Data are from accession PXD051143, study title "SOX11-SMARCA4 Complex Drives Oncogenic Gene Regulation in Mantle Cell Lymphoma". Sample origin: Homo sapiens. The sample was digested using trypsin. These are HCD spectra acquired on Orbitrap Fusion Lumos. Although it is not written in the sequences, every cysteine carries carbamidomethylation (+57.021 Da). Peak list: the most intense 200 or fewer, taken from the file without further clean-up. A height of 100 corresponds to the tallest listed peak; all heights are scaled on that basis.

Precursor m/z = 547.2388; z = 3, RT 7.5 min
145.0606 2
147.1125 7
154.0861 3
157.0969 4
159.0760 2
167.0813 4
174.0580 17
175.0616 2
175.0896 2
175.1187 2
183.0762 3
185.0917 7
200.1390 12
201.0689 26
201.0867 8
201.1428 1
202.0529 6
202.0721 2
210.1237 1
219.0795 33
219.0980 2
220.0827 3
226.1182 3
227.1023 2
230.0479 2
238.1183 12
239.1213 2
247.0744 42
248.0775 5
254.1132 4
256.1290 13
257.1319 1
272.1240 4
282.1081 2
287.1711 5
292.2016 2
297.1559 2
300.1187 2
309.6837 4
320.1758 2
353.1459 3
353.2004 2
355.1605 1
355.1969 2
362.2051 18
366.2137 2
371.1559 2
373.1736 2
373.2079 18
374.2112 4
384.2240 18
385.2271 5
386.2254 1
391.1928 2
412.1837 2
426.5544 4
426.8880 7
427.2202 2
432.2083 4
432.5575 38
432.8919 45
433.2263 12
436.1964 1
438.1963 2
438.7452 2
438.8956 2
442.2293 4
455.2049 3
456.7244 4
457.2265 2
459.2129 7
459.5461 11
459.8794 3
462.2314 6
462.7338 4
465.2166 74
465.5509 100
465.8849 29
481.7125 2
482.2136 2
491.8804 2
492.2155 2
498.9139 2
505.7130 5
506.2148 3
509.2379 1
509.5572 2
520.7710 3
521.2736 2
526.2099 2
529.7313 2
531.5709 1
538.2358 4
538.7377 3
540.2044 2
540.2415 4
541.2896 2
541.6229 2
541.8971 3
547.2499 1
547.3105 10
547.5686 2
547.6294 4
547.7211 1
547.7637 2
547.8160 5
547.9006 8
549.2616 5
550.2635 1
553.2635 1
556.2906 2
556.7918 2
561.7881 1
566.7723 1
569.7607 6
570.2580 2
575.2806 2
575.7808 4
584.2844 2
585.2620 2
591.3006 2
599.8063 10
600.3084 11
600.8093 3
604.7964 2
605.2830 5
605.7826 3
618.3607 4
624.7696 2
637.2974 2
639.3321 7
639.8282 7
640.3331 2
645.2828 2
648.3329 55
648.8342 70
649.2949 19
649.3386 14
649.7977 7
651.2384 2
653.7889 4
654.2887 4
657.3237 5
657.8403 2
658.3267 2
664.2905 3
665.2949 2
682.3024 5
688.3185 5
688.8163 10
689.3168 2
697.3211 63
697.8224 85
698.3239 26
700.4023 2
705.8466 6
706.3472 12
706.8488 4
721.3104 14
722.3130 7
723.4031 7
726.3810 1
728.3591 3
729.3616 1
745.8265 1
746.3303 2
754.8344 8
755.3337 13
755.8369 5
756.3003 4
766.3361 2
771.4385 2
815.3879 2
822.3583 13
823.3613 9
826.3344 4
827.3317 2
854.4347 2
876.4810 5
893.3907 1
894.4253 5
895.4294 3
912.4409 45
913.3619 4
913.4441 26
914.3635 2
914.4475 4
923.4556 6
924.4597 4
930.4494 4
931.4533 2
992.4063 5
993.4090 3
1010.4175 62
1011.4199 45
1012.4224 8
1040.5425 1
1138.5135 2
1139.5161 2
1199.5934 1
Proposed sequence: MDPSAKPSASQS(+79.97)PEK
Confidence: probable, 95%
Chemical formula: C64H107N18O28PS | Precursor error: -0.9 ppm | Intensity explained: 63% | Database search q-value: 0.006 | Protein match: Transcription factor SOX-11 (SOX11, P35716) | Residues: 126-140
Fragment assignments: 465.5509 = y13^3+ 13C, 697.8224 = y13^2+ 13C, 465.2166 = y13^3+, 648.8342 = y13-H3PO4^2+ 13C, 697.3211 = y13^2+, 1010.4175 = y9, 648.3329 = y13-H3PO4^2+, 912.4409 = y9-H3PO4, 1011.4199 = y9 13C, 247.0744 = b2, 219.0795 = a2, 465.8849 = y13^3+ 13C2, 913.4441 = y9-H3PO4 13C, 698.3239 = y13^2+ 13C2, 384.2240 = internal PSAK, 373.2079 = y3, 649.3386 = y13-H3PO4^2+ 13C2, 256.1290 = internal PSA, 755.3337 = y14^2+ 13C, 238.1183 = internal PSA-H2O, 600.3084 = y12-H3PO4^2+ 13C, 599.8063 = y12-H3PO4^2+, 1012.4224 = y9 13C2, 754.8344 = y14^2+, 147.1125 = y1, 705.8466 = y14-H3PO4^2+, 569.7607 = y10^2+, 992.4063 = y9-H2O, 248.0775 = b2 13C, 287.1711 = internal SAK, 688.3185 = y13-H2O^2+, 605.2830 = y11^2+, 505.7130 = y9^2+, 755.8369 = y14^2+ 13C2, 657.3237 = y6-H3PO4, 385.2271 = internal PSAK 13C, 914.4475 = y9-H3PO4 13C2, 826.3344 = y7, 913.3619 = y8, 456.7244 = y9-H3PO4^2+, 442.2293 = y4-H3PO4, 374.2112 = y3 13C, 993.4090 = y9-H2O 13C, 506.2148 = y9^2+ 13C, 605.7826 = y11^2+ 13C, 600.8093 = y12-H3PO4^2+ 13C2, 220.0827 = a2 13C, 520.7710 = y10-H3PO4^2+, 728.3591 = y7-H3PO4, 1138.5135 = y10, 914.3635 = y8 13C, 540.2044 = y4, 746.3303 = y14-H2O^2+ 13C, 282.1081 = internal DPS-H2O, 556.2906 = y11-H3PO4^2+, 521.2736 = y10-H3PO4^2+ 13C, 300.1187 = internal DPS, 1139.5161 = y10 13C, 815.3879 = y8-H3PO4, 355.1969 = y3-H2O, 556.7918 = y11-H3PO4^2+ 13C, 585.2620 = b12-H3PO4^2+, 457.2265 = y9-H3PO4^2+ 13C, 651.2384 = y5-NH3, 239.1213 = internal PSA-H2O 13C, 658.3267 = y6-H3PO4 13C, 570.2580 = y10^2+ 13C, 371.1559 = internal DPSA, 827.3317 = y7 13C, 729.3616 = y7-H3PO4 13C, 1040.5425 = y10-H3PO4, 745.8265 = y14-H2O^2+, 257.1319 = internal PSA 13C